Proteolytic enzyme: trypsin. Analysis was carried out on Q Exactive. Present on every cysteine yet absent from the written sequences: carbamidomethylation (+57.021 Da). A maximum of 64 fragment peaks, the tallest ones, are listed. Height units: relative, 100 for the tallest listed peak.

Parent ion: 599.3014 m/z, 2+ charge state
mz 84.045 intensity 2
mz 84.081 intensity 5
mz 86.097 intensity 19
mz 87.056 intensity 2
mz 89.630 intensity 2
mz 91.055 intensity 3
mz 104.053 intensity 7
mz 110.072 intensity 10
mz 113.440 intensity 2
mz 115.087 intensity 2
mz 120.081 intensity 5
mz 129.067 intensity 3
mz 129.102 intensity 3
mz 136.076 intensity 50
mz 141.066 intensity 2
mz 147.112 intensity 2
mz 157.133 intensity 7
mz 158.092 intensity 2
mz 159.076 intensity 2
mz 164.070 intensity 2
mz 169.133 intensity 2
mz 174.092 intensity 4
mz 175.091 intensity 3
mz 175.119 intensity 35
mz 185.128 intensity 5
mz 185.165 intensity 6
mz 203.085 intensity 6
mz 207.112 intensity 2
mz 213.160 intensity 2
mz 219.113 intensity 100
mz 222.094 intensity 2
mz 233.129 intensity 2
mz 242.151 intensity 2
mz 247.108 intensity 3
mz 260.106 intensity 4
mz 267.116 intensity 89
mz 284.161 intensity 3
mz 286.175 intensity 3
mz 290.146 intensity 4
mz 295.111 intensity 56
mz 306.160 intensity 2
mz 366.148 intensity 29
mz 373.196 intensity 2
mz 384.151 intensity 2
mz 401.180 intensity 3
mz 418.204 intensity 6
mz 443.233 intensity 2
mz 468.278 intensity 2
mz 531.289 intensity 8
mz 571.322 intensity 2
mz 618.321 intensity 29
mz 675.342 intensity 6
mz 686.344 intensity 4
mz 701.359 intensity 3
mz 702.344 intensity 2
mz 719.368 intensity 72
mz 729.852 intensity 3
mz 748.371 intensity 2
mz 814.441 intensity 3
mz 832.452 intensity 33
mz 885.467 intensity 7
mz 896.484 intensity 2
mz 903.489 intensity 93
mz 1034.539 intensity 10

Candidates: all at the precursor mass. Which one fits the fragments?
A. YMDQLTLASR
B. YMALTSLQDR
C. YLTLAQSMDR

YMALTSLQDR, choice B.

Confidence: 99%
Ion assignments: 84.045 -> imm Q-NH3; 86.097 -> imm L/I; 104.053 -> imm M; 136.076 -> imm Y; 157.133 -> int(AL-CO); 158.092 -> y1-NH3; 175.091 -> int(MA-CO); 175.119 -> y1; 185.128 -> int(AL); 203.085 -> int(MA); 242.151 -> int(LQ); 267.116 -> a2; 286.175 -> int(ALT); 290.146 -> y2; 295.111 -> b2; 366.148 -> b3; 401.180 -> y3-NH3; 418.204 -> y3; 531.289 -> y4; 618.321 -> y5; 701.359 -> y6-H2O; 702.344 -> y6-NH3; 719.368 -> y6; 814.441 -> y7-H2O; 832.452 -> y7; 903.489 -> y8; 1034.539 -> y9